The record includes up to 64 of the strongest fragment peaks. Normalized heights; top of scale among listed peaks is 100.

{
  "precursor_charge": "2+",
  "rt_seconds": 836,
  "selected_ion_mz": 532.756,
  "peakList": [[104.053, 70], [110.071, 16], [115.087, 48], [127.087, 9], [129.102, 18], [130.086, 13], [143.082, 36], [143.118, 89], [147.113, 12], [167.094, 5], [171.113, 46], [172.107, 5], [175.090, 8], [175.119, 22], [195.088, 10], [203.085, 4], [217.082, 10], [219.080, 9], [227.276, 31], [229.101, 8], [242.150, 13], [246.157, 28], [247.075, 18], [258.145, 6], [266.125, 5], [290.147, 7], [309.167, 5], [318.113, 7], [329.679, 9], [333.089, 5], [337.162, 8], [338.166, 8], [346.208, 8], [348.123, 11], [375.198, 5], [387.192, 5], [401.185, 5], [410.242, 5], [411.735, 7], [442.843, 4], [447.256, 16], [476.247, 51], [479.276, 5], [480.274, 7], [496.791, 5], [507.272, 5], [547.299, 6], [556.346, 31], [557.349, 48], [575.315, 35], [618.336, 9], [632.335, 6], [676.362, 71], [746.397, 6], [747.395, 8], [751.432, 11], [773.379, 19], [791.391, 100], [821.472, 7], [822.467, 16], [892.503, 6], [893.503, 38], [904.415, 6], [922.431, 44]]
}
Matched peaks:
175.119: y1
246.157: y2
375.198: y3
476.247: y4
575.315: y5
676.362: y6
791.391: y7
922.431: y8
143.082: b2
329.679: y6-H2O++
773.379: y7-H2O
387.192: y7-H2O++
904.415: y8-H2O
115.087: a2
175.090: int AM-CO
203.085: int AM
217.082: int DT
219.080: int MD-CO
247.075: int MD
318.113: int AMD
348.123: int MDT
104.053: imm M
Candidate sequences:
1. AAMDTVTEAR - secure, 99%
Mods: none | Elemental formula: C42H73N13O17S | Theoretical neutral mass: 1063.4968 Da | Explained intensity: 52% | Bond coverage: 8 of 9 | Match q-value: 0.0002 | Neutral mass: 1063.497 Da | Order not shown by the fragments: none

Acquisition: Peptides were produced with trypsin as the protease. Fragmentation technique: HCD.